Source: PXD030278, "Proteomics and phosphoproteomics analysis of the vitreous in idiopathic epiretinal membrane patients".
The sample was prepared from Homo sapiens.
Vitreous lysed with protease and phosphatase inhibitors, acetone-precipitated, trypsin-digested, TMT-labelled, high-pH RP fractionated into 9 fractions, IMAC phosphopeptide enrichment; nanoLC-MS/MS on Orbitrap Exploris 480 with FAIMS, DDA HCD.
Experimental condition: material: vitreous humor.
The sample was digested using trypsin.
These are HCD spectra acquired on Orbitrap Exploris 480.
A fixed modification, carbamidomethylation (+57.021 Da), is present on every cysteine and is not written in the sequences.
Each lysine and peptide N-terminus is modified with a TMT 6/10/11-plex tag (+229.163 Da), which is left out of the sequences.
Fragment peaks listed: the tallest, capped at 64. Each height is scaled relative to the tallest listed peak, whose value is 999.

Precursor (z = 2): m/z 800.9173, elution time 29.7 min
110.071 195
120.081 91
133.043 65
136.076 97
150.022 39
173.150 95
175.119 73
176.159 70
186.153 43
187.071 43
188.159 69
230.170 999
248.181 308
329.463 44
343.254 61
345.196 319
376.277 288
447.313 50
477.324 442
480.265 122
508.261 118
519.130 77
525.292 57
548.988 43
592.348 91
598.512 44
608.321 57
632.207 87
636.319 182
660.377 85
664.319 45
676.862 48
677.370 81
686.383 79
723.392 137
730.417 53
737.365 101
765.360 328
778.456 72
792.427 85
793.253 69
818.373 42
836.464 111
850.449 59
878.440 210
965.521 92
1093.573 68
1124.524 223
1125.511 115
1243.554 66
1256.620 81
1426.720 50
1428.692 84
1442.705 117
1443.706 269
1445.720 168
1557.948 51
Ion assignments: y1 +K at 376.277, y2 +T at 477.324, y3 +N[+0.9840] at 592.348, y4 +M at 723.392, y5 +L at 836.464, y6 +E at 965.521, y7 +Q at 1093.573, y8 +Y at 1256.620, b1 +D at 345.196, b2 +Y at 508.261, b3 +Q at 636.319, b4 +E at 765.360, b5 +L at 878.440, b7 +MN[+0.9840] at 1124.524, a2 at 480.265, a3 at 608.321, a4 at 737.365, a5 at 850.449, immonium Y at 136.076, whole tag at 230.170
Ranking: {"DYQELMN[+0.9840]TK": "99%"}
Modifications: deamidation on N7; Chemical formula: C64[13C]8H115N13[15N]2O23S; Precursor error: -1.2 ppm; Matched intensity: 57%; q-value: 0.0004; From protein: Keratin, type II cytoskeletal 1 (KRT1, P04264); Protein's organism: Homo sapiens